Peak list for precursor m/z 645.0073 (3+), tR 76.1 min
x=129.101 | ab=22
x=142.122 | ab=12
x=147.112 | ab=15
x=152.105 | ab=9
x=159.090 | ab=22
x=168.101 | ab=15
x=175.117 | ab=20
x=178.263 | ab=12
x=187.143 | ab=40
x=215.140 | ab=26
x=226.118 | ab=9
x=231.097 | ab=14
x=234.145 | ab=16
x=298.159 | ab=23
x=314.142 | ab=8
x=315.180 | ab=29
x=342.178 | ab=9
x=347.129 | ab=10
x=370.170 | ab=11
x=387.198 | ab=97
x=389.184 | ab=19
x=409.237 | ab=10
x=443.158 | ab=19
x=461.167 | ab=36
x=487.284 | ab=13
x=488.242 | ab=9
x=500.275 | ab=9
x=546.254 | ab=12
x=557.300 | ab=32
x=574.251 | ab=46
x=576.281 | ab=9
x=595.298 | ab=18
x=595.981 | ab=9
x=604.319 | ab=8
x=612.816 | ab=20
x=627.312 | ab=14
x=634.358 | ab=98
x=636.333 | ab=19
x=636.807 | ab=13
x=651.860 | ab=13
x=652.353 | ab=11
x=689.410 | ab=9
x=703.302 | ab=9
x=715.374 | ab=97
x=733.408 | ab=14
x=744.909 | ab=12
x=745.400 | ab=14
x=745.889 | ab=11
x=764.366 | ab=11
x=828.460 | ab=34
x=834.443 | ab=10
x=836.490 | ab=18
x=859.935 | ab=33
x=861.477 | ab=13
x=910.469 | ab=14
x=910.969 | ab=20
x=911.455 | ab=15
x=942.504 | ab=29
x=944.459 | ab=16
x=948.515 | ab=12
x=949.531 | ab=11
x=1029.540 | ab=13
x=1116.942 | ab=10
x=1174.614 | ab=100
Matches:
#1 LTTEWKPESQVPQYVK (99%)
Formula: C89H137N21O27
Error: +0.4 ppm
Cleavages seen: 10 of 15
Peak assignments:
1174.614  y10
634.358  y5
187.143  a2
859.935  y14^2
215.140  b2
159.090  imm W
129.101  y1-18
910.969  y15^2 iso1
389.184  internal-PQY
147.112  y1
910.469  y15^2
861.477  y7
651.860  y11^2
744.909  y12^2
948.515  y8
409.237  y3

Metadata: Experimental condition: organism: Saccharomyces cerevisiae. Peptides were produced with trypsin as the protease. Fragmentation technique: HCD.